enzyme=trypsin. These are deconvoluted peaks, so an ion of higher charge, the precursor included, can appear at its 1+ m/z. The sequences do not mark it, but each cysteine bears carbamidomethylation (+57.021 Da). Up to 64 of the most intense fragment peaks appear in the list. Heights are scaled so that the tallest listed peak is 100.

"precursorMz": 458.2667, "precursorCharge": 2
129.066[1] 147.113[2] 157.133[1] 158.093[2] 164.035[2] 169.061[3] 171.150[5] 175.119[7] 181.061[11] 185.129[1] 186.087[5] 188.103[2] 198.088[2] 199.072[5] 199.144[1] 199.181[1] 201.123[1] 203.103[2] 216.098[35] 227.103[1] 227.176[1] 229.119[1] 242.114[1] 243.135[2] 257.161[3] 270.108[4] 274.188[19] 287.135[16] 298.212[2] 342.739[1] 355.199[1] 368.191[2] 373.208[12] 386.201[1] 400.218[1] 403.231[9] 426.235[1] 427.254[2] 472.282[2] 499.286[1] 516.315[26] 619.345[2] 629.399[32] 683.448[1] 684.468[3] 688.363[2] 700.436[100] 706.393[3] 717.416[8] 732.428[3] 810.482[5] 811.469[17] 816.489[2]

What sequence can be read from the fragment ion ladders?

Precursor m/z 458.2667 at 2+ works out to 914.519 Da neutral mass.

With water plus a proton (19.018) as the starting point, the y ladder from the C-terminus reads:
y1 175.119: +156.101 = R
y2 274.188: +99.069 = V
y3 403.231: +129.043 = E
y4 516.315: +113.084 = L/I
y5 629.399: +113.084 = L/I
y6 700.436: +71.037 = A
Last y -> MH+ (whole peptide): 215.09 = a gap, perhaps N + T, or Q + S

b series, reading in from the N-terminus, initial value a proton (1.007):
b2 216.098: +215.091 = a gap, perhaps N + T, or Q + S
b3 287.135: +71.037 = A
b4 400.218: +113.083 = L/I

These singly charged ions give only part of the sequence: {215.091}ALLEVR. L is written for L/I.

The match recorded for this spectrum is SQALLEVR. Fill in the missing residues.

SQ weighs 215.091, for the gap of 215.091.
The whole peptide comes to 914.519 Da, against 914.519 measured.

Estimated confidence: confident
Interpreted peaks:
| m/z | ion |
|---|---|
| 157.133 | int AL-CO |
| 158.093 | y1-NH3 |
| 175.119 | y1 |
| 185.129 | int AL |
| 188.103 | a2 |
| 198.088 | b2-H2O |
| 199.072 | b2-NH3 |
| 199.181 | int LL-CO |
| 201.123 | int EV-CO |
| 216.098 | b2 |
| 227.176 | int LL |
| 229.119 | int EV |
| 243.135 | int LE |
| 257.161 | y2-NH3 |
| 270.108 | b3-NH3 |
| 274.188 | y2 |
| 287.135 | b3 |
| 298.212 | int ALL |
| 386.201 | y3-NH3 |
| 400.218 | b4 |
| 403.231 | y3 |
| 427.254 | int ALLE |
| 499.286 | y4-NH3 |
| 516.315 | y4 |
| 629.399 | y5 |
| 700.436 | y6 |
| 810.482 | y7-H2O |
| 811.469 | y7-NH3 |